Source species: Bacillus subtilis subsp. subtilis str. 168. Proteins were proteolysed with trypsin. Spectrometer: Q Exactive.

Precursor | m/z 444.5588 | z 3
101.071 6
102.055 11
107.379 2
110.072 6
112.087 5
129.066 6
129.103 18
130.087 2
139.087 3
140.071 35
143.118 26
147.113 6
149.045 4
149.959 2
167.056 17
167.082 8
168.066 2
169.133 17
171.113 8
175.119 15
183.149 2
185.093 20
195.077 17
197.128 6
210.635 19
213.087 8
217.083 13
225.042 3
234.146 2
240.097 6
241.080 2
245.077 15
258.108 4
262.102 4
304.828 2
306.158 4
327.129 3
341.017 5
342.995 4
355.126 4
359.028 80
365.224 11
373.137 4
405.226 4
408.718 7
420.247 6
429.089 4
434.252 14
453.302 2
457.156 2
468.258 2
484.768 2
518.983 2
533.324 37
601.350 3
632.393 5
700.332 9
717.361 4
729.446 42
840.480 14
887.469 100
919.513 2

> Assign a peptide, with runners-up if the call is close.
ETDEQPVVMRK [secure]

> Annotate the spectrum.
101.071  Q immonium
102.055  a1
112.087  R-NH3 immonium
129.103  y1-H2O
130.087  y1-NH3
147.113  y1
213.087  b2-H2O
355.126  internal-DEQ-H2O
365.224  y6²⁺
373.137  internal-DEQ
434.252  y3
457.156  b4-H2O
484.768  y8-H2O²⁺
533.324  y4
632.393  y5
729.446  y6
840.480  y7-NH3

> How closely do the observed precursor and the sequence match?
Against the calculated m/z of 444.5590, the error is -0.4 ppm.

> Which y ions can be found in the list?
y1, y3, y4, y5 and y6.

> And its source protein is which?
Glutamine--fructose-6-phosphate aminotransferase [isomerizing] (glmS, P0CI73), residues 255 to 265.

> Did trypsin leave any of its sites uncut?
1, located after R10.